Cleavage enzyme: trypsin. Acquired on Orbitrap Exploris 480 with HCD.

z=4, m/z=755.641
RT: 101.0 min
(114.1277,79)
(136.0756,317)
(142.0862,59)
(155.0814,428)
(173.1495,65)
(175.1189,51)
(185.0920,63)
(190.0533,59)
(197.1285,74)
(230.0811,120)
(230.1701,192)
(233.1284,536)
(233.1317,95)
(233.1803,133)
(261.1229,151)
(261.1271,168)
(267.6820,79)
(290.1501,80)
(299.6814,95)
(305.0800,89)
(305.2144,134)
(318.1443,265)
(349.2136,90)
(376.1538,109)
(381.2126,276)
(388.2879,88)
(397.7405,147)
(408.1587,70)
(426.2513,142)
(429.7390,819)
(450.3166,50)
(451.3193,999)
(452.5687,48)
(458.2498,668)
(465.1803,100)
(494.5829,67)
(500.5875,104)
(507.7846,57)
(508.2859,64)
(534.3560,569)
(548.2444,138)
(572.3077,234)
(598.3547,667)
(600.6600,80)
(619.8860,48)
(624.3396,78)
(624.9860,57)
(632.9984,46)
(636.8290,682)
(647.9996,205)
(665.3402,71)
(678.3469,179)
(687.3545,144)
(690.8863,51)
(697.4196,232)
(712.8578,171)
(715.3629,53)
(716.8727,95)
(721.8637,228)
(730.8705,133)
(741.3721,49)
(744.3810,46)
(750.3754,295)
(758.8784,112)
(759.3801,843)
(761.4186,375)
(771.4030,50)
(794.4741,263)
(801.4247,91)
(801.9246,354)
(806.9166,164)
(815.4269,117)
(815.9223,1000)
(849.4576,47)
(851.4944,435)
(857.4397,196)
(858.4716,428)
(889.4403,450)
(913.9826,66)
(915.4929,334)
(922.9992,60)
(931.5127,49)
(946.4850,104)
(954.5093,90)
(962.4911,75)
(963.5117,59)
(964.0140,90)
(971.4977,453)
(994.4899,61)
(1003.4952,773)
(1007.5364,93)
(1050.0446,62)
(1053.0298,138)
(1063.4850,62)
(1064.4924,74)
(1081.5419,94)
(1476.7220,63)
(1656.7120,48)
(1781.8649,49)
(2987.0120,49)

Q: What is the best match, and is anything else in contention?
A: [TMTpro]-Y[Phospho]YK[TMTpro]ETSGLM[Oxidation]LDVGPYM[Oxidation]K[TMTpro]
Match probability: 95%

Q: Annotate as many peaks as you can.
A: 136.0756 is Imm-Y; 155.0814 is int GP; 233.1284 is int PY-CO; 233.1317 is int LM[Oxidation]-CO; 261.1229 is int PY; 261.1271 is int LM[Oxidation]; 267.6820 is y2-CH4SO++; 299.6814 is y2++; 305.2144 is whole tag; 318.1443 is int GPY; 349.2136 is y3-CH4SO++; 376.1538 is int M[Oxidation]LD; 381.2126 is y3++; 397.7405 is y4-CH4SO++; 408.1587 is int PYM[Oxidation]; 426.2513 is y5-CH4SO++; 429.7390 is y4++; 451.3193 is y1; 458.2498 is y5++; 465.1803 is int GPYM[Oxidation]; 507.7846 is y6++; 508.2859 is y6++ 13C; 534.3560 is y2-CH4SO; 548.2444 is b1; 572.3077 is b3++; 598.3547 is y2; 636.8290 is b4++; 678.3469 is b5-H2O++; 687.3545 is b5++; 697.4196 is y3-CH4SO; 721.8637 is b6-H2O++; 730.8705 is b6++; 750.3754 is b7-H2O++; 759.3801 is b7++; 761.4186 is y3; 771.4030 is y11-H2O++; 794.4741 is y4-CH4SO; 806.9166 is b8-H2O++; 815.9223 is b8++; 851.4944 is y5-CH4SO; 858.4716 is y4; 889.4403 is b9++; 915.4929 is y5; 994.4899 is b11-H2O++; 1003.4952 is b11++; 1053.0298 is b12++; 1081.5419 is b13++

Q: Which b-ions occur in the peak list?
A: b1, b3, b4, b5, b6, b7, b8, b9, b11, b12 and b13.